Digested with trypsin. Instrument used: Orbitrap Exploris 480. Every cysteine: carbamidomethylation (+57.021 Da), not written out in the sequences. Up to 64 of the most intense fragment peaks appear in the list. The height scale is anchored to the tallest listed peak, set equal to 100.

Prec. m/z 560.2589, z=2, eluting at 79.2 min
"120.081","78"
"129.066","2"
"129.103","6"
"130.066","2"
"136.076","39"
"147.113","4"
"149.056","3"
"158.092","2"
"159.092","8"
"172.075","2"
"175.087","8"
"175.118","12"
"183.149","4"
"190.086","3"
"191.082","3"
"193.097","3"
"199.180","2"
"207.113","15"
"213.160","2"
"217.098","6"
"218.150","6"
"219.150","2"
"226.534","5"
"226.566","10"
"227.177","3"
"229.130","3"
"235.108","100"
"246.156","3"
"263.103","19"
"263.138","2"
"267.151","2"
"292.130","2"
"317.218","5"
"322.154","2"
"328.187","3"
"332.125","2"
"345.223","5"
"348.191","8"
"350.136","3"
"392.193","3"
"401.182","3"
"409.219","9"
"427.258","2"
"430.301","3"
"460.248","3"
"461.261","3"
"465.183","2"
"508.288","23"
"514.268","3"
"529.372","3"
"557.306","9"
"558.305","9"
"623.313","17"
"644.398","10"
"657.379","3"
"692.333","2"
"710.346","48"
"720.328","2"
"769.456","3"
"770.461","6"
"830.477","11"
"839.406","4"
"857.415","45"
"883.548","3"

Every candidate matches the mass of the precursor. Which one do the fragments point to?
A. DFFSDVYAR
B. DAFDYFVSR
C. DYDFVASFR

A. Matched b and y ion counts: 8 for A, 2 for B and 2 for C.

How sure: 99%
Fragment annotation:
| m/z | ion |
|---|---|
| 120.081 | imm(F) |
| 136.076 | imm(Y) |
| 158.092 | y1-NH3 |
| 175.118 | y1 |
| 229.130 | y2-NH3 |
| 235.108 | a2 |
| 246.156 | y2 |
| 263.103 | b2 |
| 263.138 | int(VY) |
| 332.125 | int(FSD-H2O) |
| 350.136 | int(FSD) |
| 392.193 | y3-NH3 |
| 409.219 | y3 |
| 508.288 | y4 |
| 623.313 | y5 |
| 692.333 | y6-H2O |
| 710.346 | y6 |
| 839.406 | y7-H2O |
| 857.415 | y7 |